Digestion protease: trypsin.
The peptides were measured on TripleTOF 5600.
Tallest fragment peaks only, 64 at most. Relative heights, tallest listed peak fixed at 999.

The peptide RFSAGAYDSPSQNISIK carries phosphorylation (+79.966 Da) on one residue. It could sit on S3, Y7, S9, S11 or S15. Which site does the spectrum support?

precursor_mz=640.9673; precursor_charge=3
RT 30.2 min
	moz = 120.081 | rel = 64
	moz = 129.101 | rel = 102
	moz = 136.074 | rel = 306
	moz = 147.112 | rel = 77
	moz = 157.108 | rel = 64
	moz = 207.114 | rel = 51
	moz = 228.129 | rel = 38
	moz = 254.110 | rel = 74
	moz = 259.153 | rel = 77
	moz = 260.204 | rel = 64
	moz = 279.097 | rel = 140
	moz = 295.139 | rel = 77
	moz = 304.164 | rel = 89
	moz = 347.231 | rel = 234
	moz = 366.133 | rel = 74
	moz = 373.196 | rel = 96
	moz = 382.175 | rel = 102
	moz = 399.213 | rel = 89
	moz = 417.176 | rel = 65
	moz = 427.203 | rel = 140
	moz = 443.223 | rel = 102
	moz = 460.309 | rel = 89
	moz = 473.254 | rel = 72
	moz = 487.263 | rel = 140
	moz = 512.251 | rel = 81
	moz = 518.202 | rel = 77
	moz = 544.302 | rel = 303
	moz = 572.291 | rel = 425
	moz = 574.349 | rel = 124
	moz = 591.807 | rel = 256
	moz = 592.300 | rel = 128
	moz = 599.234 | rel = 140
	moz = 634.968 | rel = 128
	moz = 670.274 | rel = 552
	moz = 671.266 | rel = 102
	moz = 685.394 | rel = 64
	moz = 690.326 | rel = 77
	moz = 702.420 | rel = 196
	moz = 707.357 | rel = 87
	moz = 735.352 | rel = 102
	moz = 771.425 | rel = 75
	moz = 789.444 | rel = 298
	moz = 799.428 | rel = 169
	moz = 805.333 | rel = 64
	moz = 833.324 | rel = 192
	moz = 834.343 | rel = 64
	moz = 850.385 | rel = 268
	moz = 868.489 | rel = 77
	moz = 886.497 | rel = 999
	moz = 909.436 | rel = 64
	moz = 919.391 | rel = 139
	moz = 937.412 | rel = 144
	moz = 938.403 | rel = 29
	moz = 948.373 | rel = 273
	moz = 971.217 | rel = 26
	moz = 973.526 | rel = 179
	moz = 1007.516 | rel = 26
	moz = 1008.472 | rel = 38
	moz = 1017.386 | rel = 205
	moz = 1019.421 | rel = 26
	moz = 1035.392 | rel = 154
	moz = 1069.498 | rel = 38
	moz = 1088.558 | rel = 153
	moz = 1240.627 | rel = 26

The assignment to S3 agrees with b5 at 599.234 and b6 at 670.274, while the assignment to Y7 does not. The fragment evidence, b6 at 670.274, b7 at 833.324 and b8 at 948.373, agrees with S3 but not with S9. The signal assigned to b6 at 670.274, y7 at 789.444 and y8 at 886.497 is compatible with S3 and not with S11. RFS(+79.97)AGAYDSPSQNISIK, with S3 as the site.

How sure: 99%
Assigned peaks: 147.112: y1 +K | 347.231: y3 +SI | 460.309: y4 +I | 574.349: y5 +N | 702.420: y6 +Q | 789.444: y7 +S | 886.497: y8 +P | 973.526: y9 +S | 487.263: y9++ | 1088.558: y10 +D | 599.234: b5 | 670.274: b6 +A | 833.324: b7 +Y | 417.176: b7++ | 948.373: b8 +D | 1035.392: b9 +S | 518.202: b9++ | 129.101: y1-H2O | 685.394: y6-NH3 | 771.425: y7-H2O | 868.489: y8-H2O | 373.196: b3-H3PO4 | 572.291: b6-H3PO4 | 735.352: b7-H3PO4 | 850.385: b8-H3PO4 | 937.412: b9-H3PO4 | 1017.386: b9-H2O | 805.333: a7 | 634.968: prec-H2O+++ | 279.097: internal YD | 443.223: internal SQNI | 120.081: imm. F | 136.074: imm. Y